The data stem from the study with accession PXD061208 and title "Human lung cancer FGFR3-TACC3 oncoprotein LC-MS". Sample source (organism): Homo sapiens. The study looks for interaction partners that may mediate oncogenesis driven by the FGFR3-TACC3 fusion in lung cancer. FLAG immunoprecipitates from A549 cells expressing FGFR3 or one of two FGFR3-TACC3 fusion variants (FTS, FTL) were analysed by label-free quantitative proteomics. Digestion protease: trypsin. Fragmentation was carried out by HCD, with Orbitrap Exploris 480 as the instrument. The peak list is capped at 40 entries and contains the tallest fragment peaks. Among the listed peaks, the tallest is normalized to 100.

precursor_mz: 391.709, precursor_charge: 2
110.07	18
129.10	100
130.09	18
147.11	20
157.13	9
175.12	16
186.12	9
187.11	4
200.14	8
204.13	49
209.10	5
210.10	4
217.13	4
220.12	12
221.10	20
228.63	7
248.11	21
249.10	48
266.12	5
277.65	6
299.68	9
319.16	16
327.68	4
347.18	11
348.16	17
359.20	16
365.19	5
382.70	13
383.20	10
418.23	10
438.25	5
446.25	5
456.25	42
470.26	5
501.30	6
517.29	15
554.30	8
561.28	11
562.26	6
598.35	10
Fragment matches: 147.11 -> y1 | 204.13 -> y2 | 319.16 -> y3 | 418.23 -> y4 | 517.29 -> y5 | 327.68 -> y6++ | 266.12 -> b2 | 365.19 -> b3 | 129.10 -> y1-H2O | 130.09 -> y1-NH3 | 186.12 -> y2-H2O | 187.11 -> y2-NH3 | 248.11 -> b2-H2O | 249.10 -> b2-NH3 | 347.18 -> b3-H2O | 348.16 -> b3-NH3 | 446.25 -> b4-H2O | 561.28 -> b5-H2O | 562.26 -> b5-NH3 | 382.70 -> parent-H2O++ | 383.20 -> parent-NH3++ | 110.07 -> imm. H
Shortlist:
#1 QHVVDGK (prob. 99%)
Modifications: none
Chemical formula: C33H55N11O11
Theoretical neutral mass: 781.4083 Da
Intensity explained: 68%
Protein: RNA-splicing ligase RtcB homolog (RTCB, Q9Y3I0)
Taxon: Homo sapiens
Residues whose order the peaks leave open: none